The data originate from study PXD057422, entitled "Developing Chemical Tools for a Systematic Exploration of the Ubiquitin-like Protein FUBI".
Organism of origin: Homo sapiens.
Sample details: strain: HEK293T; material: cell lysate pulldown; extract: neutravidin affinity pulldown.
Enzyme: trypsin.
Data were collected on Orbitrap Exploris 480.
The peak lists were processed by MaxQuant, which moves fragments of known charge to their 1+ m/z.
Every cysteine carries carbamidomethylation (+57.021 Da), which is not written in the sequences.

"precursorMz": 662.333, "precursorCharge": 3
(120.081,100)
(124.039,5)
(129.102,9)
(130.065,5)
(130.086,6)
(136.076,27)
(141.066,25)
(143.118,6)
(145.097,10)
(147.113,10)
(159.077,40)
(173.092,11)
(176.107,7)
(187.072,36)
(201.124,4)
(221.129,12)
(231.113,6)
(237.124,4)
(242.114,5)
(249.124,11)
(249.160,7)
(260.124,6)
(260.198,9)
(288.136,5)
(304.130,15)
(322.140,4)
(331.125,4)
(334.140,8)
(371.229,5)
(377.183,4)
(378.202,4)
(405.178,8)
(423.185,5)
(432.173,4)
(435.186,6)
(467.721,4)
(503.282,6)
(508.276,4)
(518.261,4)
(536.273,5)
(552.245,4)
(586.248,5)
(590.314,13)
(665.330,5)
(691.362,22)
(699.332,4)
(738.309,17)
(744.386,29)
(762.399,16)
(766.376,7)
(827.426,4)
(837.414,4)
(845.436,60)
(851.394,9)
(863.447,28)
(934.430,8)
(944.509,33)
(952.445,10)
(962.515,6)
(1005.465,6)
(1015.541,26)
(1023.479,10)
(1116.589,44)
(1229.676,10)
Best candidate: GEFTGTYITAVT(-h2o)ATSNEIK
Est. probability: 80%
Next best: GEFTGTYIT(-h2o)AVTATSNEIK - 5%
The peaks do not settle the modification site.
Neutral mass: 1983.977 Da
Fragment annotation (top candidate): y(1) 147.11; y(2) 260.20; y(4) 503.28; y(5) 590.31; y(6) 691.36; y(7) 762.40; y(8) 845.44; y(9) 944.51; y(10) 1015.54; y(10)++ 508.28; y(11) 1116.59; y(12) 1229.68; b(2) 187.07; b(3) 334.14; b(4) 435.19; y(1)-H2O 129.10; y(1)-NH3 130.09; y(3)-H2O 371.23; y(7)-H2O 744.39; y(8)-H2O 827.43; b(7)-H2O 738.31; b(8)-H2O 851.39; b(9)-H2O 952.45; b(10)-H2O 1023.48; a(2) 159.08; internal TA-CO 145.10; internal TA 173.09; internal FT-CO 221.13; internal FT-H2O 231.11; internal TGT-H2O 242.11; internal FT 249.12; internal TGT 260.12; internal GTY-H2O 304.13; internal GTY 322.14; internal SNE 331.13; internal TYI 378.20; internal TGTY 423.19; internal TSNE 432.17; F immonium 120.08; Y immonium 136.08